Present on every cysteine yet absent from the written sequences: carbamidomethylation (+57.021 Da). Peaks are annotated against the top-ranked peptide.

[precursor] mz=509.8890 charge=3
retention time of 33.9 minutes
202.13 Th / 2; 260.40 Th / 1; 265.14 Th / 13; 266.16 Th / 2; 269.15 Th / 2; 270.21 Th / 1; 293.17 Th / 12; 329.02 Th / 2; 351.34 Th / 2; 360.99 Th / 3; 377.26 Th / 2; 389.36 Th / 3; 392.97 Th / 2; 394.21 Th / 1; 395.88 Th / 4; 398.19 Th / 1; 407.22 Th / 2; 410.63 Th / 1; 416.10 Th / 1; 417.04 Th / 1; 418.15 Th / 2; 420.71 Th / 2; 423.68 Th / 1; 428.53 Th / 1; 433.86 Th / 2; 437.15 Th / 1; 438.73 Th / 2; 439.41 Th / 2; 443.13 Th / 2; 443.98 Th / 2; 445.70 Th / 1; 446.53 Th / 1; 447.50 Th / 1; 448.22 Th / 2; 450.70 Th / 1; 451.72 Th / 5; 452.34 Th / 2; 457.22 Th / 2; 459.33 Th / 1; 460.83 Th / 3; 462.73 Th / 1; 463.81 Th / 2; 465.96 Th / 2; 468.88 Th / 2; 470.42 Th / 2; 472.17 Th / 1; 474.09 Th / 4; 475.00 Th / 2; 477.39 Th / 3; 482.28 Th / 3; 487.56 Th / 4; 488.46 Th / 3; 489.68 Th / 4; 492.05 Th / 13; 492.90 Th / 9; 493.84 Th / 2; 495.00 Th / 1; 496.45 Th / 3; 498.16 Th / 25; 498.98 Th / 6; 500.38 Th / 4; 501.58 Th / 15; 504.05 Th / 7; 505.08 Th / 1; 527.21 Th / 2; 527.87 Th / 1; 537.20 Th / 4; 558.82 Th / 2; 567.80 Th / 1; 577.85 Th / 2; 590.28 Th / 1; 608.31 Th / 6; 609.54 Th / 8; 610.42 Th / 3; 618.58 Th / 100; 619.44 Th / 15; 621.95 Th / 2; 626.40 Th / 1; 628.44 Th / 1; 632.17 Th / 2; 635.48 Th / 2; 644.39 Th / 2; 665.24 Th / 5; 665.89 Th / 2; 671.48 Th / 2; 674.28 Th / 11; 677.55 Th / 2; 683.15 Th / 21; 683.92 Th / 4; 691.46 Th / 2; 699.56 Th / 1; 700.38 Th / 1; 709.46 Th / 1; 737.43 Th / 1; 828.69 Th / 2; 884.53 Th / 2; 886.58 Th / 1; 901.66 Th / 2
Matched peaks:
| m/z | ion |
|---|---|
| 377.26 | y3 +SDR |
| 537.20 | y4 +C |
| 608.31 | y5 +A |
| 618.58 | y10++ |
| 683.15 | y11++ +E |
| 293.17 | b2 +YE |
| 460.83 | b7++ |
| 496.45 | b8++ +A |
| 265.14 | a2 |
| 674.28 | y11-NH3++ or y11-H2O++ |
Likeliest peptide: YETLHFEACSDR
Match confidence: high
Mods: only the fixed ones; Mass error: -0.5 ppm; Intensity explained: 41%; Cleavages seen: 5 of 11; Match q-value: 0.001; Protein's organism: Acanthamoeba castellanii; Termini: one end was not made by the enzyme; Residues whose order the peaks leave open: T3-E7, S10-R12

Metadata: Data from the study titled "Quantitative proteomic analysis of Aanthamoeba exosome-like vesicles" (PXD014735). Source species: Acanthamoeba castellanii. Sample conditions: strain: ATCC 30010; material: extracellular vesicles from culture supernatant; medium: PYG medium (proteose peptone yeast extract glucose); extract: exosome-like vesicle protein, trypsin digest, desalted. The proteins underwent trypsin digestion. The peptide ions were fragmented by CID; the mass spectrometer was LTQ Orbitrap. Fragment masses are of low resolution, good to about 0.5 m/z.